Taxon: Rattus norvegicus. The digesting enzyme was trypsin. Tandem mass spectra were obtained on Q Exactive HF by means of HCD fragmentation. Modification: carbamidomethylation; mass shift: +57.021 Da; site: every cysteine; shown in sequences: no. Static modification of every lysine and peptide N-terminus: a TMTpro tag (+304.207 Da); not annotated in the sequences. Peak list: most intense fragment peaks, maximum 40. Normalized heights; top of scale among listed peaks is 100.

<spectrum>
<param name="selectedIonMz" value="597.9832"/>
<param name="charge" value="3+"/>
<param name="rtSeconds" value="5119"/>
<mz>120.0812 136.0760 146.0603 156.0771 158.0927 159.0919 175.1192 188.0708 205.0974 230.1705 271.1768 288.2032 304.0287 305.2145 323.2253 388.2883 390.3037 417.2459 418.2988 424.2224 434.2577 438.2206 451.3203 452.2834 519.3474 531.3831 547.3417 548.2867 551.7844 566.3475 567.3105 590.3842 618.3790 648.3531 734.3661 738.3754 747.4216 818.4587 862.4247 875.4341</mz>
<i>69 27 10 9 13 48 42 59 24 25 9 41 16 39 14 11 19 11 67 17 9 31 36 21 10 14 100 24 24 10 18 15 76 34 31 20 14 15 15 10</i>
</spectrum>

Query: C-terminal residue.
R (arginine).

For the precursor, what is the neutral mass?
Result 1790.928 Da; calc: (m/z − 1.00728) × 3.

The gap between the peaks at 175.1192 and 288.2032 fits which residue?
A difference of 113.0840 is observed; it matches leucine or isoleucine (L/I), residue mass 113.0841.

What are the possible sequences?
LEAPSQQWMELR, 99%

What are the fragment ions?
y1-NH3 at 158.0927, Imm-W at 159.0919, y1 at 175.1192, y2-NH3 at 271.1768, y2 at 288.2032, cleaved tag at 305.2145, a1 at 390.3037, y3 at 417.2459, b1 at 418.2988, a2 at 519.3474, b2 at 547.3417, y4 at 548.2867, a3 at 590.3842, b3 at 618.3790, y5 at 734.3661, y6 at 862.4247

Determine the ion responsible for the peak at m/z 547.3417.
For m/z 547.3417, the assignment is b2: the first 2 residues (LE), charge 1+.

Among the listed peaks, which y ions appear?
y1, y2, y3, y4, y5 and y6.

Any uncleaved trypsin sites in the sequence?
No site was missed.

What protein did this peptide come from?
5-hydroxyisourate hydrolase (RGD1309350_predicted, A6HXK1), residues 72 to 83; the same sequence is also encoded elsewhere (other genes: 1).